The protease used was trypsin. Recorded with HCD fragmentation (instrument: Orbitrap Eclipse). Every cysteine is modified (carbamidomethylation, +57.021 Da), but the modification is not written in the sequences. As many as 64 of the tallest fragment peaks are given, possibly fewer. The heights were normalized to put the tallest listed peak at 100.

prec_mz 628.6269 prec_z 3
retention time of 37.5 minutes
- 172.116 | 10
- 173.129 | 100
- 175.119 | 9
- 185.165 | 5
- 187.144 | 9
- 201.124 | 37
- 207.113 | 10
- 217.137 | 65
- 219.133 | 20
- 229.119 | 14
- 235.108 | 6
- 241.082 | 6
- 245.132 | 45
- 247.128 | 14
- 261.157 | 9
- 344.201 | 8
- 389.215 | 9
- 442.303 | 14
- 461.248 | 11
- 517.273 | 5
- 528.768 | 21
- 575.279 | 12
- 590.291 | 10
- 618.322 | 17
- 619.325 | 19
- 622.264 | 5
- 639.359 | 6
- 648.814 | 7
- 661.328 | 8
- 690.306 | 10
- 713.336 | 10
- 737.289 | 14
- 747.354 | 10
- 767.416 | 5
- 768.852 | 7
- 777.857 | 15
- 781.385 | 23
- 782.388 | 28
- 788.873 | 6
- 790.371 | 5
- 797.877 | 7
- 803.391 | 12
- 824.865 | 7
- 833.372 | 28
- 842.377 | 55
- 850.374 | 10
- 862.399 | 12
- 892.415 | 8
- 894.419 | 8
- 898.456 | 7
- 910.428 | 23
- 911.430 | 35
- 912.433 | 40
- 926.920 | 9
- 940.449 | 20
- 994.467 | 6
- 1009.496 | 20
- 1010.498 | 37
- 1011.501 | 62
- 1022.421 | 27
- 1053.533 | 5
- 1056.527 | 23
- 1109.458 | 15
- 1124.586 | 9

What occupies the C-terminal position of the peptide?
Lysine (K)

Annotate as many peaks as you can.
173.129: a2, 842.377: y14²⁺, 201.124: b2, 833.372: y14-H2O²⁺, 940.449: y8, 777.857: y13²⁺, 803.391: y7, 575.279: y5, 713.336: y12²⁺, 690.306: y6, 261.157: y2, 648.814: y11²⁺, 768.852: y13-H2O²⁺, 1053.533: y9

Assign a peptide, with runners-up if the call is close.
TVEEEDQLHLDGQENK
Chance of being right: 0.99
Other contenders: n/a
Probably co-isolated: MLVEYTQNQK, charge 2, m/z 627.32; its peaks: 245.132: b2, 344.201: b3, 389.215: y3, 517.273: y4, 618.322: y5, 781.385: y6, 910.428: y7, 1009.496: y8